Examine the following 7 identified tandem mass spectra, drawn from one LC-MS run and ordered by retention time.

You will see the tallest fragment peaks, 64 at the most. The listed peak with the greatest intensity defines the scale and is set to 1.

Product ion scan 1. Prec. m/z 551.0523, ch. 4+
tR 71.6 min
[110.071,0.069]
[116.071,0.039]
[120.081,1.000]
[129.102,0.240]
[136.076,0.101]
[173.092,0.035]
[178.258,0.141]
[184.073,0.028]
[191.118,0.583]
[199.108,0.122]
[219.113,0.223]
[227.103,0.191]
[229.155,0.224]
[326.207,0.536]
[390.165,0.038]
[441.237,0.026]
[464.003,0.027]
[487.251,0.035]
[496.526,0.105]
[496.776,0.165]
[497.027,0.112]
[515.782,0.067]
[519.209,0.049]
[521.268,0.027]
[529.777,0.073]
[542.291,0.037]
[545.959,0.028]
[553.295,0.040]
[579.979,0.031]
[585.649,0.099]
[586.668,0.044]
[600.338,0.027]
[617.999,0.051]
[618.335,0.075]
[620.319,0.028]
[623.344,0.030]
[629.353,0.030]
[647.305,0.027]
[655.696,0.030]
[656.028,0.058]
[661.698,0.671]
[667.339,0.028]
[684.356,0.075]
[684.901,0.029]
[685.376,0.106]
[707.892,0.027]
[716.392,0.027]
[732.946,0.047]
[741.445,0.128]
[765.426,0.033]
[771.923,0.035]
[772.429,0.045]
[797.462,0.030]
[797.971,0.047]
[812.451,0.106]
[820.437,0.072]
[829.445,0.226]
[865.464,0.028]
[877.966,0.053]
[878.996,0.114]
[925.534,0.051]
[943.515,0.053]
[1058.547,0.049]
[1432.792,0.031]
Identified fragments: 229.155: y2 | 326.207: y3 | 441.237: y4 | 684.356: y6 | 812.451: y7 | 925.534: y8 | 732.946: y13++ | 797.462: y14++ | 878.996: y15++ | 943.515: y16++ | 629.353: y16+++ | 661.698: y17+++ | 496.526: y17++++ | 685.376: y18+++ | 219.113: b2 | 191.118: a2 | 199.108: internal-PE-CO | 227.103: internal-PE | 390.165: internal-PEY | 487.251: internal-KDKD | 519.209: internal-PEYE | 647.305: internal-PEYEK | 120.081: immonium F | 136.076: immonium Y | 496.776: y17++++ iso1 | 497.027: y17++++ iso2
Best match: FAPEYEKIANILKDKDPPI (confident, 99%)
PTMs: none; Taxon: Homo sapiens; Neutral mass: 2200.180 Da

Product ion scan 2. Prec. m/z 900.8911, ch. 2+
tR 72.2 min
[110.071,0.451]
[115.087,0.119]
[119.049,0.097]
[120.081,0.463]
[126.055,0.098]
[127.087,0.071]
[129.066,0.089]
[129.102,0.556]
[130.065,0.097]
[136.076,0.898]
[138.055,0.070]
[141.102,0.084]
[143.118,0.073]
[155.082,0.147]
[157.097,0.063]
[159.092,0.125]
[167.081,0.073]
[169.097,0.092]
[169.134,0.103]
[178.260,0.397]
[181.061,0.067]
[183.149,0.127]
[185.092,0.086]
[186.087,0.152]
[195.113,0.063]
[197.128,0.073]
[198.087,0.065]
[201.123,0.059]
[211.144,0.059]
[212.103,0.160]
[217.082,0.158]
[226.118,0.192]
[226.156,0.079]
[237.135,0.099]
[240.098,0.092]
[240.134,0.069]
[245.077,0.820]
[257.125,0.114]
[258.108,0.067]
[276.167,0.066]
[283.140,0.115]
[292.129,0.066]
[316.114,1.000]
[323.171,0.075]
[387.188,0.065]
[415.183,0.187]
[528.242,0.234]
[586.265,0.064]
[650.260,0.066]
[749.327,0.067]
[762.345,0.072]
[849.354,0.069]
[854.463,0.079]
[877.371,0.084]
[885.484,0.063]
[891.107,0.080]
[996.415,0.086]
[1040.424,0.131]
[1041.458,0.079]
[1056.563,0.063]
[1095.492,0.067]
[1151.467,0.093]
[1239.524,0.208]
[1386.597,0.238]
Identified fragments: 528.242: y5 | 762.345: y7 | 877.371: y8 | 1040.424: y9 | 1239.524: y11 | 1386.597: y12 | 245.077: b2 | 316.114: b3 | 415.183: b4 | 1151.467: y10-NH3 | 217.082: a2 | 387.188: a4 | 237.135: internal-HV | 292.129: internal-QY | 110.071: immonium H | 120.081: immonium F | 136.076: immonium Y
Best match: DEAVFAQYDSFHVDSA (confident, 99%)
PTMs: none; Taxon: Homo sapiens; Neutral mass: 1799.768 Da

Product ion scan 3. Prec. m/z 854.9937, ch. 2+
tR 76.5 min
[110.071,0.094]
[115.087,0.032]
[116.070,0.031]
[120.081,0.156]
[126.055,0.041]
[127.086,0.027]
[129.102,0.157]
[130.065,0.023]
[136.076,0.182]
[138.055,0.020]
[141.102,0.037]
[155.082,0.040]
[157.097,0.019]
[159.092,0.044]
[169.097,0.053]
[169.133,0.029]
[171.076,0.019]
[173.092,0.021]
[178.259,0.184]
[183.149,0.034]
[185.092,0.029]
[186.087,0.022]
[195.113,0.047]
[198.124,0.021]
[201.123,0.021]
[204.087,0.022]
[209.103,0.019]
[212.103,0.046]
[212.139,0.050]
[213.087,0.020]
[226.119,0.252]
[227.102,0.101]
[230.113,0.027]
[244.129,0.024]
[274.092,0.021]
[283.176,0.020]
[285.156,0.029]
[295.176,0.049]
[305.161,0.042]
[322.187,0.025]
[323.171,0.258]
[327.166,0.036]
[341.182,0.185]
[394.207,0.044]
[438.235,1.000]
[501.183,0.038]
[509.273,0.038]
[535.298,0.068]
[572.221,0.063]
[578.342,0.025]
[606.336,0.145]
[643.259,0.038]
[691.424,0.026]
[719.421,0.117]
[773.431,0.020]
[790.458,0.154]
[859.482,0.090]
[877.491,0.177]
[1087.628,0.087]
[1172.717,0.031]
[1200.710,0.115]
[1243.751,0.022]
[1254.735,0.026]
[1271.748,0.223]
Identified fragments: 116.070: y1 | 244.129: y2 | 341.182: y3 | 438.235: y4 | 509.273: y5 | 285.156: b3 | 535.298: b5 | 606.336: b6 | 719.421: b7 | 790.458: b8 | 877.491: b9 | 1087.628: b11 | 1200.710: b12 | 1271.748: b13 | 226.119: y2-H2O | 227.102: y2-NH3 | 323.171: y3-H2O | 773.431: b8-NH3 | 859.482: b9-H2O | 578.342: a6 | 691.424: a7 | 1172.717: a12 | 1243.751: a13 | 141.102: internal-AP-CO | 157.097: internal-SP-CO | 169.097: internal-AP | 185.092: internal-SP | 195.113: internal-PP | 209.103: internal-HA | 322.187: internal-IHA | 394.207: internal-APPQ | 110.071: immonium H
Best match: NGIIHALASPLLAPPQP (confident, 99%)
PTMs: none; Taxon: Homo sapiens; Neutral mass: 1707.973 Da

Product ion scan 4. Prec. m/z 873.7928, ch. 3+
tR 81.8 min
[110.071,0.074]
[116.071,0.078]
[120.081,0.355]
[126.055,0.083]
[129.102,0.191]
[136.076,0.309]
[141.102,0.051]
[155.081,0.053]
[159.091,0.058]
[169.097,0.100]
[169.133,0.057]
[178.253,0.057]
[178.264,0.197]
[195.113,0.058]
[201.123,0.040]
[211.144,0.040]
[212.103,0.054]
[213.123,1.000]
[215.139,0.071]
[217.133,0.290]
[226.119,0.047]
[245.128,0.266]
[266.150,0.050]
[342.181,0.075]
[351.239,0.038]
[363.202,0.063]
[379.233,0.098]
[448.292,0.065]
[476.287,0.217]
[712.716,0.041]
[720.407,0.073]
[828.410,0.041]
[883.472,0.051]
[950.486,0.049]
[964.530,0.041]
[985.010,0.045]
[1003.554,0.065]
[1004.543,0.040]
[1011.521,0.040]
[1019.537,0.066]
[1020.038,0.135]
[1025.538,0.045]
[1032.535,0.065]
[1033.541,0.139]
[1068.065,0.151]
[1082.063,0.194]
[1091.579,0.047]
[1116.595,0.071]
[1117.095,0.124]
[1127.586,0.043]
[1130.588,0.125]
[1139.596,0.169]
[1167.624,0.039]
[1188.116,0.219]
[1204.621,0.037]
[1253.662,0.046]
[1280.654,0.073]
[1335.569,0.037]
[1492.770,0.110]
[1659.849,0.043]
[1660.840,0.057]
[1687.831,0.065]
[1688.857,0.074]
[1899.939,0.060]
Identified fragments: 116.071: y1 | 213.123: y2 | 1003.554: y9 | 1492.770: y14 | 828.410: y15++ | 1899.939: y17 | 950.486: y17++ | 1139.596: y21++ | 1188.116: y22++ | 245.128: b2 | 342.181: b3 | 720.407: b7 | 964.530: b9 | 1127.586: b10 | 195.113: y2-H2O | 1033.541: y19-H2O++ | 1082.063: y20-H2O++ | 1130.588: y21-H2O++ | 217.133: a2 | 141.102: internal-PA-CO | 155.081: internal-GP | 169.097: internal-PA | 211.144: internal-LP | 266.150: internal-PPA | 363.202: internal-PPPA | 379.233: internal-PPAL | 476.287: internal-PPPAL | 110.071: immonium H | 120.081: immonium F | 136.076: immonium Y
Best match: FPPPPALPFYPASAYPRHFGPVPP (probable, 90%)
PTMs: none; Taxon: Homo sapiens; Neutral mass: 2618.357 Da

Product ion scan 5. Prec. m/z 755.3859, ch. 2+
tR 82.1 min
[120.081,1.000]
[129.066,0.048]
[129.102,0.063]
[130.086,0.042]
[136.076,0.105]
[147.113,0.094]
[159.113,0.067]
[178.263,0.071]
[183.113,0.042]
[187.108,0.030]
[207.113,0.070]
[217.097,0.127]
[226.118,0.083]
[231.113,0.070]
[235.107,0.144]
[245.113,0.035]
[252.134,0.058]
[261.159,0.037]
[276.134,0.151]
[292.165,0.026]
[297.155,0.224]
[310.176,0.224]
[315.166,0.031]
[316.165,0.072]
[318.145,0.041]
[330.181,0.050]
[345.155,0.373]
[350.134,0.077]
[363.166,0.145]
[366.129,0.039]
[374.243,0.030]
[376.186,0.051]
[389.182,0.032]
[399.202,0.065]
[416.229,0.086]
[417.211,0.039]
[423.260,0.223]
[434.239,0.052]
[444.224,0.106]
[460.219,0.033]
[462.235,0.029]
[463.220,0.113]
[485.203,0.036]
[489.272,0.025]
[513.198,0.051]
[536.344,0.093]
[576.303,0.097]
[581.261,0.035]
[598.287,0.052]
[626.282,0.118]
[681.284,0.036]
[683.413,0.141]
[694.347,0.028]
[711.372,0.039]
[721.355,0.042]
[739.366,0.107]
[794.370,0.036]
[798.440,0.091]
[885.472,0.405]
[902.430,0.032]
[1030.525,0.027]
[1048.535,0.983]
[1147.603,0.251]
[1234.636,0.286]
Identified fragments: 147.113: y1 | 310.176: y2 | 423.260: y3 | 536.344: y4 | 683.413: y5 | 798.440: y6 | 885.472: y7 | 1048.535: y8 | 1147.603: y9 | 1234.636: y10 | 129.066: b2 | 276.134: b3 | 363.166: b4 | 462.235: b5 | 129.102: y1-H2O | 130.086: y1-NH3 | 292.165: y2-H2O | 434.239: y7-H2O++ | 1030.525: y8-H2O | 345.155: b4-H2O | 444.224: b5-H2O | 159.113: internal-SV-CO | 187.108: internal-SV | 207.113: internal-FS-CO | 217.097: internal-FS-H2O | 235.107: internal-FS | 261.159: internal-FL | 350.134: internal-SDF | 366.129: internal-YSD | 374.243: internal-FLL | 376.186: internal-DFL | 463.220: internal-SDFL | 489.272: internal-DFLL | 513.198: internal-YSDF | 120.081: immonium F | 136.076: immonium Y
Best match: GAFSVYSDFLLYK (confident, 99%)
PTMs: none; Taxon: Homo sapiens; Neutral mass: 1508.757 Da

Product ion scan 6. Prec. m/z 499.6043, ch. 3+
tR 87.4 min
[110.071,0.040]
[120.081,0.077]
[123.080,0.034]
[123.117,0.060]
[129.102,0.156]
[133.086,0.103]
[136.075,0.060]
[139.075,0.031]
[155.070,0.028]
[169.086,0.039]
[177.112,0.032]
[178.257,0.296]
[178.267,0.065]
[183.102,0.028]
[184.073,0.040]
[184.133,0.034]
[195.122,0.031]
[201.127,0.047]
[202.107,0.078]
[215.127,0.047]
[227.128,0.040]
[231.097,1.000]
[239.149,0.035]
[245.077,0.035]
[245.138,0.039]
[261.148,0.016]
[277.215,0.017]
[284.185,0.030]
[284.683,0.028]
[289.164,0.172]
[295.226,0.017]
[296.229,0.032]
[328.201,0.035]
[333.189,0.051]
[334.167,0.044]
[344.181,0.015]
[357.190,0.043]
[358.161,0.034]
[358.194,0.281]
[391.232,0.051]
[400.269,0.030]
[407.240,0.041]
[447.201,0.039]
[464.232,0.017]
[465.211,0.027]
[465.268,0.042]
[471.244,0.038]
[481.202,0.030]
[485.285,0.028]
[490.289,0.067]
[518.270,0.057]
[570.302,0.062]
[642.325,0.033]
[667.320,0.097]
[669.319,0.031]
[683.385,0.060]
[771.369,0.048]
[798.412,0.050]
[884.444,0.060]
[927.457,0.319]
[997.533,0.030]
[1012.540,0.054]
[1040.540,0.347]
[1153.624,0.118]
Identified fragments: 231.097: y2 | 344.181: y3 | 407.240: b4 | 570.302: b5 | 683.385: b6 | 798.412: b7 | 927.457: b8 | 464.232: b8++ | 1040.540: b9 | 1153.624: b10 | 333.189: b6-H2O++ | 129.102: a2 | 1012.540: a9 | 245.077: internal-DE | 358.161: internal-IDE | 471.244: internal-IDEL | 110.071: immonium H | 136.075: immonium Y
Best match: GVIHYIDELLIPD (confident, 99%)
PTMs: none; Taxon: Homo sapiens; Neutral mass: 1495.791 Da

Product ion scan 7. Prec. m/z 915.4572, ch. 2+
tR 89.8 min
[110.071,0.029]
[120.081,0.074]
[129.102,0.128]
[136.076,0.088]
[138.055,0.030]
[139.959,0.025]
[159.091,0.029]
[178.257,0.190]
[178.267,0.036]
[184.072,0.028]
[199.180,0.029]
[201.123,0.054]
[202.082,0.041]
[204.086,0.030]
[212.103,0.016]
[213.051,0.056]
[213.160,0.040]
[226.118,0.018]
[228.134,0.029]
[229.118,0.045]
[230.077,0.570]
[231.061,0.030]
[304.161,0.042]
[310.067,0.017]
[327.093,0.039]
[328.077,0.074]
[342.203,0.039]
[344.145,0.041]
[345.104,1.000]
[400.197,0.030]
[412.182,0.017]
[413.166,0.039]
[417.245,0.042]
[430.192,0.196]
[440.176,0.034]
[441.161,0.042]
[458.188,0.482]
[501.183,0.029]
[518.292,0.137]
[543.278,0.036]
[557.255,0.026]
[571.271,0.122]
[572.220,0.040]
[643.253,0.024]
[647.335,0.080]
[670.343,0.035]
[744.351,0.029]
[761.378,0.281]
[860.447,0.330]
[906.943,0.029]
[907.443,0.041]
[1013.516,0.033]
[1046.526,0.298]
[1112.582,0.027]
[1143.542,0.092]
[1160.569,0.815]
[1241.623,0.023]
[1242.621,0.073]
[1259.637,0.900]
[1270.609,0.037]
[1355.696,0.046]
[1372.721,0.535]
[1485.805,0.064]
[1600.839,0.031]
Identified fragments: 304.161: y2 | 417.245: y3 | 518.292: y4 | 647.335: y5 | 761.378: y6 | 860.447: y7 | 1046.526: y8 | 1160.569: y9 | 1259.637: y10 | 1372.721: y11 | 1485.805: y12 | 1600.839: y13 | 230.077: b2 | 345.104: b3 | 458.188: b4 | 571.271: b5 | 670.343: b6 | 744.351: y6-NH3 | 1143.542: y9-NH3 | 1241.623: y10-H2O | 1242.621: y10-NH3 | 1355.696: y11-NH3 | 213.051: b2-NH3 | 327.093: b3-H2O | 328.077: b3-NH3 | 440.176: b4-H2O | 441.161: b4-NH3 | 202.082: a2 | 430.192: a4 | 543.278: a5 | 906.943: precursor-NH3++ | 201.123: internal-DI-CO | 213.160: internal-IV | 229.118: internal-DI | 231.061: internal-DD | 342.203: internal-DII | 344.145: internal-DDI | 400.197: internal-VNW | 159.091: immonium W | 907.443: precursor-NH3++ iso1
Best match: NDDIIVNWVNETLRE (confident, 99%)
PTMs: none; Taxon: Homo sapiens; Neutral mass: 1828.900 Da

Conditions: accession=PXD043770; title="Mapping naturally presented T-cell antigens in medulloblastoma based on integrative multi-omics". The sample is from Homo sapiens. The sample: material: brain tumor tissue; clinical group: medulloblastoma; extract: HLA class II immunoprecipitation (Tü39 and L243). There was no protease digestion in this experiment. The instrument was Orbitrap Fusion Lumos, and the fragmentation method was HCD.